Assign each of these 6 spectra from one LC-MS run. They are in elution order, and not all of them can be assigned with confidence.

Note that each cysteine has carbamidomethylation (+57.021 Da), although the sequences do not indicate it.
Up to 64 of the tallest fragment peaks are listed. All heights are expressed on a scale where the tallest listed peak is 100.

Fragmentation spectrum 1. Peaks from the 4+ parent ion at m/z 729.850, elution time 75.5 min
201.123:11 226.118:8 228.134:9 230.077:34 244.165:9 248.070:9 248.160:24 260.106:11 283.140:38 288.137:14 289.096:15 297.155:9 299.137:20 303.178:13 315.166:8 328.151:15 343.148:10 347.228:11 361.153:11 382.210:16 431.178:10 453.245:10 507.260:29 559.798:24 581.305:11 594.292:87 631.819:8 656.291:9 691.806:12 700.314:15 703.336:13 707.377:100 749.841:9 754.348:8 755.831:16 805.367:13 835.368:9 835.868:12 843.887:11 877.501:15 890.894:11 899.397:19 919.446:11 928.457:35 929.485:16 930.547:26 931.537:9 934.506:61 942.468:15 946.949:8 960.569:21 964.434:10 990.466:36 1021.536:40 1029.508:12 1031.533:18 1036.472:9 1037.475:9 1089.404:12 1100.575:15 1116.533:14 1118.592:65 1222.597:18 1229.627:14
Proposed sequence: VVCQEHSCKPGQVCQPSGGILSCVTK as its M+1 isotope
Estimated confidence: 90%
PTMs: only the fixed ones; Intensity explained: 56%; Stretches of unproven order: V1-C14, G18-I20, T25-K26
Interpreted peaks:
201.123 11 LS internal
226.118 8 QP internal
228.134 9 QV internal
230.077 34 ?
244.165 9 ?
248.070 9 SC internal
248.160 24 y2
260.106 11 VC internal
283.140 38 PGQ internal
288.137 14 ?
289.096 15 CQ internal
297.155 9 ?
299.137 20 PSGG internal
303.178 13 ?
315.166 8 SGGI internal
328.151 15 ?
343.148 10 ?
347.228 11 y3
361.153 11 LSC internal
382.210 16 PGQV internal
431.178 10 ?
453.245 10 ?
507.260 29 y4
559.798 24 y11++
581.305 11 ?
594.292 87 y5
631.819 8 ?
656.291 9 ?
691.806 12 ?
700.314 15 ?
703.336 13 ?
707.377 100 y6
749.841 9 ?
754.348 8 ?
755.831 16 ?
805.367 13 ?
835.368 9 b14++
835.868 12 b14++ isotope
843.887 11 ?
877.501 15 ?
890.894 11 ?
899.397 19 b15++
919.446 11 ?
928.457 35 ?
929.485 16 ?
930.547 26 ?
931.537 9 ?
934.506 61 y9
942.468 15 ?
946.949 8 ?
960.569 21 ?
964.434 10 ?
990.466 36 ?
1021.536 40 y10
1029.508 12 y19-H2O++
1031.533 18 ?
1036.472 9 ?
1037.475 9 ?
1089.404 12 ?
1100.575 15 y11-H2O
1116.533 14 ?
1118.592 65 y11
1222.597 18 ?
1229.627 14 y12-NH3

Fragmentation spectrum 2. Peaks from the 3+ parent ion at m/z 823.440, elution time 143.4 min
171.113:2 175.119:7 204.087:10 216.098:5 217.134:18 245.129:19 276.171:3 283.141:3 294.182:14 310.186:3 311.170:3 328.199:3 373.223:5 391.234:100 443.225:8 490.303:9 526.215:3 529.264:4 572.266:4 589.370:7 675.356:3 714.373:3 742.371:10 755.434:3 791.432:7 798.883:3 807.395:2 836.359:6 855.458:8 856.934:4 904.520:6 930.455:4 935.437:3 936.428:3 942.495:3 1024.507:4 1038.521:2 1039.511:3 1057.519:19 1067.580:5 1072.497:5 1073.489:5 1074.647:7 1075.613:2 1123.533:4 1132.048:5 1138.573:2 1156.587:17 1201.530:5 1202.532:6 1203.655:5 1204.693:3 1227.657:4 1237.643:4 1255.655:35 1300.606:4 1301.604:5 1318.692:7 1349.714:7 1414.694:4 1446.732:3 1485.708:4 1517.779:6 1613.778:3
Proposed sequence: (+43.01)-RSHSLAKKAQDEGLLSDVVPFK
Estimated confidence: 90%
PTMs: carbamylation on the N-terminus; Intensity explained: 38%; Stretches of unproven order: R1-K8, E12-L14, S16-D17, F21-K22
Interpreted peaks:
171.113 2 ?
175.119 7 ?
204.087 10 ?
216.098 5 ?
217.134 18 ?
245.129 19 ?
276.171 3 y2-H2O
283.141 3 ?
294.182 14 y2
310.186 3 ?
311.170 3 ?
328.199 3 KAQ internal
373.223 5 y3-H2O
391.234 100 y3
443.225 8 KAQD internal
490.303 9 y4
526.215 3 ?
529.264 4 ?
572.266 4 ?
589.370 7 y5
675.356 3 ?
714.373 3 ?
742.371 10 ?
755.434 3 ?
791.432 7 y7
798.883 3 ?
807.395 2 ?
836.359 6 ?
855.458 8 ?
856.934 4 ?
904.520 6 y8
930.455 4 ?
935.437 3 ?
936.428 3 ?
942.495 3 ?
1024.507 4 ?
1038.521 2 ?
1039.511 3 ?
1057.519 19 ?
1067.580 5 ?
1072.497 5 ?
1073.489 5 ?
1074.647 7 ?
1075.613 2 ?
1123.533 4 ?
1132.048 5 ?
1138.573 2 ?
1156.587 17 ?
1201.530 5 ?
1202.532 6 ?
1203.655 5 y11
1204.693 3 ?
1227.657 4 ?
1237.643 4 ?
1255.655 35 ?
1300.606 4 ?
1301.604 5 ?
1318.692 7 y12
1349.714 7 ?
1414.694 4 ?
1446.732 3 y13
1485.708 4 ?
1517.779 6 y14
1613.778 3 ?

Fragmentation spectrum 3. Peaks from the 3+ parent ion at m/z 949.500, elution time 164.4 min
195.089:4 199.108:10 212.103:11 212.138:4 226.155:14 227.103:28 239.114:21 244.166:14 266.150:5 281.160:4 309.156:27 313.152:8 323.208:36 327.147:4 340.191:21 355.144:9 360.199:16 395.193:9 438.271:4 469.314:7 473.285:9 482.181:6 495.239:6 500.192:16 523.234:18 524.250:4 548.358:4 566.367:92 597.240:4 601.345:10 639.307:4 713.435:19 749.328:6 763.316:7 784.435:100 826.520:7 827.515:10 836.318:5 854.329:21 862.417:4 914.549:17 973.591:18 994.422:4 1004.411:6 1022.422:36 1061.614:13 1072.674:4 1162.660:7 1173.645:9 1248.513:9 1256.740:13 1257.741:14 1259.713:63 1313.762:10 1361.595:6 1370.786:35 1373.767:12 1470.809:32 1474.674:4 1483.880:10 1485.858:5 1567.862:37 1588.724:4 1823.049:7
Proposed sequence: DFKKTTPMTTQPPNPTFSLLQIGQR
Estimated confidence: 90%
PTMs: none; Intensity explained: 37%; Stretches of unproven order: D1-Q11, G23-R25
Interpreted peaks:
195.089 4 ?
199.108 10 ?
212.103 11 ?
212.138 4 ?
226.155 14 ?
227.103 28 ?
239.114 21 ?
244.166 14 ?
266.150 5 ?
281.160 4 ?
309.156 27 PPN internal
313.152 8 NPT internal
323.208 36 ?
327.147 4 ?
340.191 21 ?
355.144 9 ?
360.199 16 y3
395.193 9 ?
438.271 4 ?
469.314 7 ?
473.285 9 y4
482.181 6 ?
495.239 6 ?
500.192 16 ?
523.234 18 ?
524.250 4 ?
548.358 4 ?
566.367 92 ?
597.240 4 ?
601.345 10 y5
639.307 4 ?
713.435 19 ?
749.328 6 ?
763.316 7 ?
784.435 100 y14++
826.520 7 ?
827.515 10 y7
836.318 5 ?
854.329 21 ?
862.417 4 ?
914.549 17 y8
973.591 18 ?
994.422 4 ?
1004.411 6 ?
1022.422 36 ?
1061.614 13 y9
1072.674 4 ?
1162.660 7 y10
1173.645 9 ?
1248.513 9 ?
1256.740 13 ?
1257.741 14 ?
1259.713 63 y11
1313.762 10 ?
1361.595 6 ?
1370.786 35 ?
1373.767 12 y12
1470.809 32 y13
1474.674 4 ?
1483.880 10 ?
1485.858 5 ?
1567.862 37 y14
1588.724 4 ?
1823.049 7 ?

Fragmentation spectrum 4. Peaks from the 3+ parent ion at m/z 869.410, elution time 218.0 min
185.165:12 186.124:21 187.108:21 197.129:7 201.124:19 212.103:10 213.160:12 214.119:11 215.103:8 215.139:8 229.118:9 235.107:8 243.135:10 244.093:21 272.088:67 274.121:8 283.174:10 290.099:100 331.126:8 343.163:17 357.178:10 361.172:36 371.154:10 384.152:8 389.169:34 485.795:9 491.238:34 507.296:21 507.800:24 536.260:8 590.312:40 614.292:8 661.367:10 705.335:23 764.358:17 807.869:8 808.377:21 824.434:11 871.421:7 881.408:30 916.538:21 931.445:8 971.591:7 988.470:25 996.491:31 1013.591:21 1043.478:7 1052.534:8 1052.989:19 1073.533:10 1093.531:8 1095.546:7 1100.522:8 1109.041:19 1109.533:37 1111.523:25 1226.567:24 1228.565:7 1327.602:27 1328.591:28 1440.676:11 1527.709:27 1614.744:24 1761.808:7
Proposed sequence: SSDVLEN(+0.98)VFSSLTDDKYDVAMNR
Estimated confidence: 60%
Lower-ranked matches: SSDVLENVFSSLTDDKYDVAMNR as its M+1 isotope (prob. 30%)
Interpreted peaks for the leading candidate:
185.165 12 VL-CO internal
186.124 21 ?
187.108 21 DV-CO internal
197.129 7 LT-H2O internal
201.124 19 SL internal
212.103 10 ?
213.160 12 VL internal
214.119 11 ?
215.103 8 DV internal
215.139 8 LT internal
229.118 9 ?
235.107 8 FS internal
243.135 10 LE internal
244.093 21 ?
272.088 67 b3-H2O
274.121 8 ?
283.174 10 ?
290.099 100 b3
331.126 8 ?
343.163 17 ?
357.178 10 ?
361.172 36 a4
371.154 10 b4-H2O
384.152 8 ?
389.169 34 b4
485.795 9 ?
491.238 34 y4
507.296 21 ?
507.800 24 ?
536.260 8 ?
590.312 40 y5
614.292 8 ?
661.367 10 ?
705.335 23 y6
764.358 17 y13++
807.869 8 y14++
808.377 21 ?
824.434 11 ?
871.421 7 ?
881.408 30 y15++
916.538 21 ?
931.445 8 ?
971.591 7 ?
988.470 25 y17++
996.491 31 y8
1013.591 21 ?
1043.478 7 ?
1052.534 8 ?
1052.989 19 y18++
1073.533 10 ?
1093.531 8 ?
1095.546 7 ?
1100.522 8 y19-H2O++
1109.041 19 ?
1109.533 37 y19++
1111.523 25 y9
1226.567 24 y10
1228.565 7 ?
1327.602 27 y11
1328.591 28 ?
1440.676 11 y12
1527.709 27 y13
1614.744 24 y14
1761.808 7 y15

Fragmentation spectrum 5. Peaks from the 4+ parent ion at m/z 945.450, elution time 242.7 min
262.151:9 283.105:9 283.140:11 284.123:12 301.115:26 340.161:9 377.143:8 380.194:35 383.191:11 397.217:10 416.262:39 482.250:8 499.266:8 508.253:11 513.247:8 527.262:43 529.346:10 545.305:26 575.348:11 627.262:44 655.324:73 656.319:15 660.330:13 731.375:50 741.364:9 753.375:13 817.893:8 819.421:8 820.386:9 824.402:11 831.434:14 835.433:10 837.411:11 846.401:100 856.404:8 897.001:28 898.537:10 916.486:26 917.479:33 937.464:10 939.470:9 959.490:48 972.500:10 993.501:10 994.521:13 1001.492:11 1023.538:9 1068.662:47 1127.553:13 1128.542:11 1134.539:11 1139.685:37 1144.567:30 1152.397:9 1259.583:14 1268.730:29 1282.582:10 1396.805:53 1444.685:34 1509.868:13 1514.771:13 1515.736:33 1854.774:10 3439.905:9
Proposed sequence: GAPGGPAFPGQTQ(+0.98)DPLYGYFAAVAGQDGQIDADELQR
Estimated confidence: 45%
Lower-ranked matches: GAPGGPAFPGQTQDPLYGYFAAVAGQDGQIDADELQR as its M+1 isotope (prob. 35%); GAPGGPAFPGQ(+0.98)TQDPLYGYFAAVAGQDGQIDADELQR (prob. 5%)
Interpreted peaks for the leading candidate:
262.151 9 ?
283.105 9 ?
283.140 11 b4
284.123 12 ?
301.115 26 GQD internal
340.161 9 b5
377.143 8 ?
380.194 35 PGGPA internal
383.191 11 ?
397.217 10 ?
416.262 39 y3
482.250 8 ?
499.266 8 ?
508.253 11 b7
513.247 8 ?
527.262 43 PGGPAF internal
529.346 10 ?
545.305 26 y4
575.348 11 ?
627.262 44 ?
655.324 73 b8
656.319 15 ?
660.330 13 y5
731.375 50 y6
741.364 9 PLYGYF internal
753.375 13 ?
817.893 8 ?
819.421 8 ?
820.386 9 ?
824.402 11 ?
831.434 14 ?
835.433 10 ?
837.411 11 ?
846.401 100 y7
856.404 8 ?
897.001 28 ?
898.537 10 ?
916.486 26 ?
917.479 33 ?
937.464 10 b11
939.470 9 ?
959.490 48 y8
972.500 10 ?
993.501 10 ?
994.521 13 ?
1001.492 11 ?
1023.538 9 ?
1068.662 47 ?
1127.553 13 y10-NH3
1128.542 11 ?
1134.539 11 ?
1139.685 37 ?
1144.567 30 y10
1152.397 9 ?
1259.583 14 y11
1268.730 29 ?
1282.582 10 b14
1396.805 53 ?
1444.685 34 y13
1509.868 13 ?
1514.771 13 ?
1515.736 33 y14
1854.774 10 ?
3439.905 9 ?

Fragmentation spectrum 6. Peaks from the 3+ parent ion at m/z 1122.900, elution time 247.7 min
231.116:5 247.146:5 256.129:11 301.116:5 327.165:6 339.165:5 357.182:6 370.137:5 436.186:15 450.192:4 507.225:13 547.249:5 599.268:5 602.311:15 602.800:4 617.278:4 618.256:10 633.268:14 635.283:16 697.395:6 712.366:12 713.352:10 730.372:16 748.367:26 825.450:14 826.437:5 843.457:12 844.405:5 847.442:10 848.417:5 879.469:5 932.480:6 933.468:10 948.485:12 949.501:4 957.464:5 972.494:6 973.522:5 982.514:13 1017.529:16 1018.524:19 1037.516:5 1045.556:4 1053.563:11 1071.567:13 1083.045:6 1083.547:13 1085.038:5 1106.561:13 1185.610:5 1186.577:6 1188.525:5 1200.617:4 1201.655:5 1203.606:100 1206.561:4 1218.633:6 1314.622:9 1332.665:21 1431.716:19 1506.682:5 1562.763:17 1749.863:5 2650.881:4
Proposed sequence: TATAASNLIEVFVDGQSVMVEPGTTVLQACEK as its M+1 isotope
Estimated confidence: 90%
PTMs: only the fixed ones; Intensity explained: 69%; Stretches of unproven order: T1-N7, V13-V18, G23-T24, C30-K32
Interpreted peaks:
231.116 5 VM internal
247.146 5 VF internal
256.129 11 b3-H2O
301.116 5 DGQ internal
327.165 6 b4-H2O
339.165 5 ?
357.182 6 ?
370.137 5 ?
436.186 15 y3
450.192 4 ?
507.225 13 y4
547.249 5 ?
599.268 5 b7-H2O
602.311 15 y11++
602.800 4 ?
617.278 4 b7
618.256 10 y5-NH3
633.268 14 ?
635.283 16 y5
697.395 6 ?
712.366 12 b8-H2O
713.352 10 b8-NH3
730.372 16 b8
748.367 26 y6
825.450 14 b9-H2O
826.437 5 b9-NH3
843.457 12 b9
844.405 5 ?
847.442 10 y7
848.417 5 ?
879.469 5 ?
932.480 6 ?
933.468 10 ?
948.485 12 y8
949.501 4 ?
957.464 5 ?
972.494 6 b10
973.522 5 ?
982.514 13 ?
1017.529 16 ?
1018.524 19 ?
1037.516 5 ?
1045.556 4 ?
1053.563 11 b11-H2O
1071.567 13 b11
1083.045 6 ?
1083.547 13 ?
1085.038 5 ?
1106.561 13 y10
1185.610 5 y11-H2O
1186.577 6 y11-NH3
1188.525 5 ?
1200.617 4 b12-H2O
1201.655 5 ?
1203.606 100 y11
1206.561 4 ?
1218.633 6 b12
1314.622 9 y12-H2O
1332.665 21 y12
1431.716 19 y13
1506.682 5 ?
1562.763 17 y14
1749.863 5 ?
2650.881 4 ?

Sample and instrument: The sample analysed here came from Homo sapiens. Tandem mass spectra were obtained by HCD.